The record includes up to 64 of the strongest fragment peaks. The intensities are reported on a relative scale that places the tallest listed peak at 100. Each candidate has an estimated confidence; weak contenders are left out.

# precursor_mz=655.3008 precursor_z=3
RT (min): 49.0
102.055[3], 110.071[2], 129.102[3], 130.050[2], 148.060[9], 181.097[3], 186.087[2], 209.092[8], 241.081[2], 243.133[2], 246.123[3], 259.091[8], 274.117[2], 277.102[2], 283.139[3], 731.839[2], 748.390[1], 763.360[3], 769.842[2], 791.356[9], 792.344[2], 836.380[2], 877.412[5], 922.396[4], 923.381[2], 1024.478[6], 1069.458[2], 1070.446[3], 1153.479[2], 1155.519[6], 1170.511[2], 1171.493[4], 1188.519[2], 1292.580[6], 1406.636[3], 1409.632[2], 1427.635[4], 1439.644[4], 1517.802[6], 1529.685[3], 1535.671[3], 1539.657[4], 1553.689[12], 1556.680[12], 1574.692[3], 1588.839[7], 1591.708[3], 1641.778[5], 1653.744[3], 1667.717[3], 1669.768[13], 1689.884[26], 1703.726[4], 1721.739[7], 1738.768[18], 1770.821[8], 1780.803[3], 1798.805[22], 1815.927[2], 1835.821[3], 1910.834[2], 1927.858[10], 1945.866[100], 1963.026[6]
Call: QPGQNFHMFTKEELEE
Reliability: 99%
Modified residues: none | Elemental formula: C86H126N22O29S | Mass error: +1.2 ppm | Cleavages seen: 13 of 15 | Neutral mass: 1962.881 Da | Order not fixed by the main ion series: K11-E13
Peak identities: 102.055 is Imm-E, 110.071 is Imm-H, 130.050 is y1-H2O, 148.060 is y1, 186.087 is internal GQ, 209.092 is b2-NH3, 243.133 is internal EL, 259.091 is y2-H2O, 277.102 is y2, 283.139 is b3, 791.356 is b7-H2O, 792.344 is b7-NH3, 877.412 is y7, 922.396 is b8-H2O, 923.381 is b8-NH3, 1024.478 is y8, 1069.458 is b9-H2O, 1070.446 is b9-NH3, 1155.519 is y9, 1170.511 is b10-H2O, 1171.493 is b10-NH3, 1188.519 is b10, 1292.580 is y10, 1427.635 is b12-H2O, 1439.644 is y11, 1535.671 is y12-H2O, 1553.689 is y12, 1556.680 is b13-H2O, 1574.692 is b13, 1669.768 is b14-H2O, 1721.739 is y14-NH3, 1738.768 is y14, 1798.805 is b15-H2O, 1835.821 is y15

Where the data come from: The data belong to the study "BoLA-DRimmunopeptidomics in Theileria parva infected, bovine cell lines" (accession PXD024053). The biological material was derived from Bos taurus. The peptides went into the measurement without being digested by a protease.